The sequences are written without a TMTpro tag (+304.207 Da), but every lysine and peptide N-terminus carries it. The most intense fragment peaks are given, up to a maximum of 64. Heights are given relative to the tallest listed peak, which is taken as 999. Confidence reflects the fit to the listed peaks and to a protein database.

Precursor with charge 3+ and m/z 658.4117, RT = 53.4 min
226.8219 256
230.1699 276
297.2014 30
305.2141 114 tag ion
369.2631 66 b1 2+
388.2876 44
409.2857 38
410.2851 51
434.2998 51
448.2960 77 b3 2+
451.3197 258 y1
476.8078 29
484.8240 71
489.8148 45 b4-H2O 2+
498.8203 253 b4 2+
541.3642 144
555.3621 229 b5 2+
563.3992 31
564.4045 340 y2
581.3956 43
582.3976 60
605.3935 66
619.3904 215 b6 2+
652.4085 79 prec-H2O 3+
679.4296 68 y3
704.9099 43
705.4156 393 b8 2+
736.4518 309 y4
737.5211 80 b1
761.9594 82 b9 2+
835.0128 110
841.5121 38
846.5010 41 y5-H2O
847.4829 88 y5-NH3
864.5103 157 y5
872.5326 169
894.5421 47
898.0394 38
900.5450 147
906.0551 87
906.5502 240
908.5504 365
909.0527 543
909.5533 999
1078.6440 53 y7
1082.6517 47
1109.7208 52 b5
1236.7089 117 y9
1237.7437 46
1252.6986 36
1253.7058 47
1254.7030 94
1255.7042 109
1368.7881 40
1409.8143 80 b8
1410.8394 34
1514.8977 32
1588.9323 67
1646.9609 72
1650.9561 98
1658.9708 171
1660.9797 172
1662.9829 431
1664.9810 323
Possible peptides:
1. KGTTLQGDLK	99%
Mods: only the fixed ones; Molecular formula: C69[13C]21H156N16[15N]6O25; Mass error: -0.3 ppm; Explained intensity: 35%; Measured neutral mass: 1972.213 Da

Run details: Digested with trypsin. The instrument in this experiment was Orbitrap Fusion Lumos.